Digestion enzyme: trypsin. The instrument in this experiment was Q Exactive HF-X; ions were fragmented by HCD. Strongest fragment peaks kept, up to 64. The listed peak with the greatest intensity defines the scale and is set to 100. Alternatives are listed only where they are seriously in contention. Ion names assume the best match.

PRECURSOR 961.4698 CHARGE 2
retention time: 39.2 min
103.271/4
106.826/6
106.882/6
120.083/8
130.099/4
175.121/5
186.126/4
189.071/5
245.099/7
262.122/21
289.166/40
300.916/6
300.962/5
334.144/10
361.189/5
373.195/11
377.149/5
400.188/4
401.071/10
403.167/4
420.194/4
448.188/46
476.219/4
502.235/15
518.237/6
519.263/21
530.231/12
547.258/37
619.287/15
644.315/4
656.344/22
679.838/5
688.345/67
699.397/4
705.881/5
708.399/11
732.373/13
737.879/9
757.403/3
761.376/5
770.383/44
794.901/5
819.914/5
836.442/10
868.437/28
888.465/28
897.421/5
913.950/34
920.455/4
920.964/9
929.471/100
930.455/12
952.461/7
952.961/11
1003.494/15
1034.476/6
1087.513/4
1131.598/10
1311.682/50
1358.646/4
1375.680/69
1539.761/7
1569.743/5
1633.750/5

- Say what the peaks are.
  y1+ +R 175.121; y2+ +N 289.166; y4+ +ND 518.237; y5+ +T 619.287; y6+ +I 732.373; y8+ +GV 888.465; y9+ +D 1003.494; y10+ +K 1131.598; y12+ +PM(ox) 1375.680; y12++ 688.345; y13++ +V 737.879; y14++ +N 794.901; y15++ +F 868.437; b3+ +ADF 334.144; b4+ +N 448.188; b5+ +V 547.258; b6+ +P 644.315; b9+ +M(ox)KD 1034.476; y12-CH4SO+ 1311.682; y12-NH3+ 1358.646; y12-CH4SO++ 656.344; y13-CH4SO++ 705.881; y15-CH4SO++ 836.442; b5-NH3+ 530.231; a4+ 420.194; a5+ 519.263; parent-CH4SO++ 929.471; parent-H2O++ 952.461; parent-NH3++ 952.961; internal-PM(ox) 245.099; internal-FN 262.122; internal-FNV 361.189; internal-PM(ox)K 373.195; internal-DFN 377.149; internal-DFNV 476.219; imm. F 120.083

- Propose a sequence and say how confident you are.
  ADFNVPM(ox)KDGVITNDNR (very high, 99%)

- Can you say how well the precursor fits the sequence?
  The theoretical value, m/z 961.4573, yields a relative error of +13.0 ppm.

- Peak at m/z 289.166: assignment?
  Peak at m/z 289.166, assigned y2+: the last 2 residues (NR), charge 1+.